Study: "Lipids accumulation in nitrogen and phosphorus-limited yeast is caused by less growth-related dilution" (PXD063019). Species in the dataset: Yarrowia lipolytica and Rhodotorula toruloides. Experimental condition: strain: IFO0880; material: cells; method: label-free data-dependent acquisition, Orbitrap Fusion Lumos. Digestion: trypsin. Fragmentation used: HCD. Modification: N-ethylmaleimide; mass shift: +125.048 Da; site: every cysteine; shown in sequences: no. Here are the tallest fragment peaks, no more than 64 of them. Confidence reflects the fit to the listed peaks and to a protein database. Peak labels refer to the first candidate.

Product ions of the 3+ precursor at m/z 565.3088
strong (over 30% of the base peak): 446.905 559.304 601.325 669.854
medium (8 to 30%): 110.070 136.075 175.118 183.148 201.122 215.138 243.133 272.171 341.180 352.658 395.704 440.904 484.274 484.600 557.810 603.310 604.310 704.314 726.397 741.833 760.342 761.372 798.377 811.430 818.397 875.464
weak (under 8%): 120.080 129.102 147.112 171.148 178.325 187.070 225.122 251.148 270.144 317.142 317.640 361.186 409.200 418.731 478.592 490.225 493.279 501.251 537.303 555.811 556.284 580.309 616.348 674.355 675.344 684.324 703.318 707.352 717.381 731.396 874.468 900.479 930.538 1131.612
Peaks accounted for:
175.118	y1
272.171	y2
484.274	y9^2
557.810	y10^2
601.325	y11^2
669.854	y12^2
446.905	y12^3
726.397	y13^2
484.600	y13^3
243.133	b2
493.279	b4
580.309	b5
717.381	y13-H2O^2
225.122	b2-H2O
215.138	a2
559.304	prec-H2O^3
251.148	int IH
270.144	int PAT
110.070	immonium H
120.080	immonium F
Top candidate: ELIHSFPATNVGRPR [99%]
Chemical formula: C75H120N24O21 | Calculated mass: 1692.9060 Da | Backbone bonds with an ion: 7 of 14 | Specificity: one end was not made by the enzyme | Residues whose order the peaks leave open: E1-L2, P7-R13